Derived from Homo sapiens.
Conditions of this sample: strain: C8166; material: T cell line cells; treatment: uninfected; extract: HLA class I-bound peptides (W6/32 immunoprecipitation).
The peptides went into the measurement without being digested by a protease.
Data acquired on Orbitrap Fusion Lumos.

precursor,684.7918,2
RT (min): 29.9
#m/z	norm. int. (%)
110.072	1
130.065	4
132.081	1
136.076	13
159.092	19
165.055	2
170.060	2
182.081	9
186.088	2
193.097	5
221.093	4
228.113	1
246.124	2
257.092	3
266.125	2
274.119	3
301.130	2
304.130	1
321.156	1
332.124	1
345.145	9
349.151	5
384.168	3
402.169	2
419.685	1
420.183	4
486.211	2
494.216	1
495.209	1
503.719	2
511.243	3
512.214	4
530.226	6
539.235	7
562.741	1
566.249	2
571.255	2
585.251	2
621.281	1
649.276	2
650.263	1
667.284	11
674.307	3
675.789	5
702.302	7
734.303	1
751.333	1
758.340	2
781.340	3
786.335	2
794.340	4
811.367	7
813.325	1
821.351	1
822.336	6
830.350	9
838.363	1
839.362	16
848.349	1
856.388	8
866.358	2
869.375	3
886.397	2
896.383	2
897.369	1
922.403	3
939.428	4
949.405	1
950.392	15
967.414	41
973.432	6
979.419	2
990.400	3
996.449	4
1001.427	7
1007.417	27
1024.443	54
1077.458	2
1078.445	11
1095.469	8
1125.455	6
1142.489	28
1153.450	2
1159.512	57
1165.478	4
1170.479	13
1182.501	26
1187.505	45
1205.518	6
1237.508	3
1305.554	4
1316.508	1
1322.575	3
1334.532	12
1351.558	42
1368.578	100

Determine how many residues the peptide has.
10 residues long.

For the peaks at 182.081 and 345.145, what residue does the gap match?
Spacing 163.064 -> tyrosine (Y), residue mass 163.063.

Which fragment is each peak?
y1	182.081
y2	345.145
y4	530.226
y5	667.284
y6	830.350
y8	1095.469
y9	1182.501
b2	274.119
b4	539.235
b5	702.302
b6	839.362
b6^2	420.183
b7	967.414
b8	1024.443
b9	1187.505
y4-H2O	512.214
y5-NH3	650.263
y6-NH3	813.325
y8-NH3	1078.445
y9-NH3	1165.478
b3-H2O	384.168
b6-H2O	821.351
b6-NH3	822.336
b7-H2O	949.405
b7-NH3	950.392
b8-NH3	1007.417
b8-H2O^2	503.719
b9-NH3	1170.479
b9-H2O^2	585.251
a2	246.124
a4	511.243
a5	674.307
a6	811.367
a7	939.428
a8	996.449
a9	1159.512
precursor-H2O^2	675.789
precursor	1368.578
internal QG	186.088
internal GY-CO	193.097
internal GY	221.093
internal QH	266.125
internal HY	301.130
internal QGY	349.151
internal YHQG	486.211
internal QHYH	566.249
H immonium	110.072
Y immonium	136.076
W immonium	159.092

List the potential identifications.
WSQHYHQGYY - 99%

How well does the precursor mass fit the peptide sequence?
The expected m/z is 684.7914, making the error +0.5 ppm.

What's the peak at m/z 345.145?
That's y2 at m/z 345.145, in other words the last 2 residues (YY), charge 1+.

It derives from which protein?
Heterogeneous nuclear ribonucleoprotein U (HNRNPU, Q00839), residues 816 to 825.

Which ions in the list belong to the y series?
y1, y2, y4, y5, y6, y8 and y9.